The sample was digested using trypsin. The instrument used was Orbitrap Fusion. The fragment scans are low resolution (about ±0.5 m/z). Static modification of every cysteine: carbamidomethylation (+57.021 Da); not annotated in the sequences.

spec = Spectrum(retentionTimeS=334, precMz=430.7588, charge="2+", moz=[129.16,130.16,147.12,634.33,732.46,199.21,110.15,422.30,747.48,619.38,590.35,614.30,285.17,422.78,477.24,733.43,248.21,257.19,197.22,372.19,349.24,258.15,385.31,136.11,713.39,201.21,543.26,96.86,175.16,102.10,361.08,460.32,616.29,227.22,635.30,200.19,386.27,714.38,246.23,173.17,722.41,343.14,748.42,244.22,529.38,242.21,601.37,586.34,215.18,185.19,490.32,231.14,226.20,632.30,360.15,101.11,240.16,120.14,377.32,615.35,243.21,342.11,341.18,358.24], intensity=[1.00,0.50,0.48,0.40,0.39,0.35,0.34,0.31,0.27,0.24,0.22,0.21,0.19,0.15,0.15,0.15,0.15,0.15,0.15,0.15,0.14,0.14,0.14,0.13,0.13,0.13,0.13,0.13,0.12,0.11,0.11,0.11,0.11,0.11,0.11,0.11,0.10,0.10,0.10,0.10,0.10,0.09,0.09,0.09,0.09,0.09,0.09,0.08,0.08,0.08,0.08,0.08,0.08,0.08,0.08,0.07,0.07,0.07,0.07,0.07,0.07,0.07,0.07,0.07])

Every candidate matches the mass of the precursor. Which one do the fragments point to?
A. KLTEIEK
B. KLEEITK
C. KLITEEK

KLEEITK, candidate B. Matched b and y ions stand at 6 for A, 8 for B and 5 for C.

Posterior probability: 98%
Assigned peaks:
147.12 → y1+
248.21 → y2+
361.08 → y3+
490.32 → y4+
619.38 → y5+
732.46 → y6+
242.21 → b2+
129.16 → y1-H2O+
231.14 → y2-NH3+
601.37 → y5-H2O+
101.11 → a1+
343.14 → a3+ or y3-H2O+
733.43 → y6+ isotope